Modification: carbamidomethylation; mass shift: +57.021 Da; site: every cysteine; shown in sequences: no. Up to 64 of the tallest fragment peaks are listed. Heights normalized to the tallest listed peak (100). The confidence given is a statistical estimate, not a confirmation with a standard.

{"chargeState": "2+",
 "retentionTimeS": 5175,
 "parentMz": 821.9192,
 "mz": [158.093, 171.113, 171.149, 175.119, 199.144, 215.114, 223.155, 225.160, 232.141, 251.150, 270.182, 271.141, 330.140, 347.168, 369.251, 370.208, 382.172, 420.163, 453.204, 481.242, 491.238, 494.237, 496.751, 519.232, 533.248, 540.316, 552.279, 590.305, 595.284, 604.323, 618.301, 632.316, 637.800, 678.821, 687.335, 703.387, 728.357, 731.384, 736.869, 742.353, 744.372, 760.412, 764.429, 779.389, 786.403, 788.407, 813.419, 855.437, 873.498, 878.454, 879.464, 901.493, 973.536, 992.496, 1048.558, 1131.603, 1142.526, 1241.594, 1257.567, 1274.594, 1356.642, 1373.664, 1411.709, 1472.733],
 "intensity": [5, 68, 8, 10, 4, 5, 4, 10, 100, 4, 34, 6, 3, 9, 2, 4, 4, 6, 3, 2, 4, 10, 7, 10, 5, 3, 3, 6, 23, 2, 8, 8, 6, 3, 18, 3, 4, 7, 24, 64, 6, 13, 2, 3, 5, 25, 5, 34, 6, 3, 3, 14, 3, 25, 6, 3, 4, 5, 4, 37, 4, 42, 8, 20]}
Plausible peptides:
1. AVVVNGQ(-17.03)HIFTFDGR - 80%
2. AVVVN(-17.03)GQHIFTFDGR - 10%
The doubt is over which residue is modified.
Measured neutral mass: 1641.824 Da
Fragment matches (top candidate):
232.14 → y2
171.11 → b2
742.35 → y6
1373.66 → y12
1274.59 → y11
270.18 → b3
855.44 → y7
788.41 → b8
992.50 → y8
736.87 → y13++
595.28 → y5
1472.73 → y13
687.34 → y12++
901.49 → b9
760.41 → a8
494.24 → y4
175.12 → y1
347.17 → y3
1411.71 → b13
171.15 → internal-VV-CO
496.75 → y8++
1048.56 → b10
271.14 → internal-VNG
873.50 → a9
637.80 → y11++
420.16 → internal-NGQ(-17.03)H
786.40 → y14++
158.09 → y1-NH3
215.11 → y2-NH3
382.17 → internal-VNGQ(-17.03)
1356.64 → y12-NH3
199.14 → internal-VV
251.15 → internal-HI
223.16 → internal-HI-CO
370.21 → internal-VVNG
728.36 → y13-NH3++
1257.57 → y11-NH3
678.82 → y12-NH3++
540.32 → b6
1131.60 → b11-H2O
330.14 → y3-NH3
369.25 → b4

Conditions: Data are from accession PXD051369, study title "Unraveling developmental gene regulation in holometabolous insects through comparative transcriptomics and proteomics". Species: Bombyx mori. Enzyme: trypsin. Note that the data were acquired on Orbitrap Exploris 480 with HCD fragmentation.